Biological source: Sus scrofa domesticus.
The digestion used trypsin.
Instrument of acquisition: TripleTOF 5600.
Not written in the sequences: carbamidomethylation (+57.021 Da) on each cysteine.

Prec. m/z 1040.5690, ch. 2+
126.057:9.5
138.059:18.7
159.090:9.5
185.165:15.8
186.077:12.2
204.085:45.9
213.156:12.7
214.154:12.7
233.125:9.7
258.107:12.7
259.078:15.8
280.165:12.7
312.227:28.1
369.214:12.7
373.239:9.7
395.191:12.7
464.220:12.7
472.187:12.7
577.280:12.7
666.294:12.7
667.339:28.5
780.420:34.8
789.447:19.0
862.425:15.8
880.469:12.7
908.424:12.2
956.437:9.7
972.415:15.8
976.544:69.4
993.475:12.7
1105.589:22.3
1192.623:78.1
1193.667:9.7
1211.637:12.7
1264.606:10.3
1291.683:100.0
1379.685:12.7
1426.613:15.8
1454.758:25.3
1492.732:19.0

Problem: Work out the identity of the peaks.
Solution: y5 at 667.339 | y6 at 780.420 | y8 at 976.544 | y9 at 1105.589 | y10 at 1192.623 | y11 at 1291.683 | y12 at 1454.758 | b2 at 213.156 | b3 at 312.227 | b8 at 789.447 | a2 at 185.165

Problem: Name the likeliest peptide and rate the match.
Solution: VLVLGSGYVSEPVLEYLSR
Match confidence: confident

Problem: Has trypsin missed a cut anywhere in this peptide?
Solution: None present.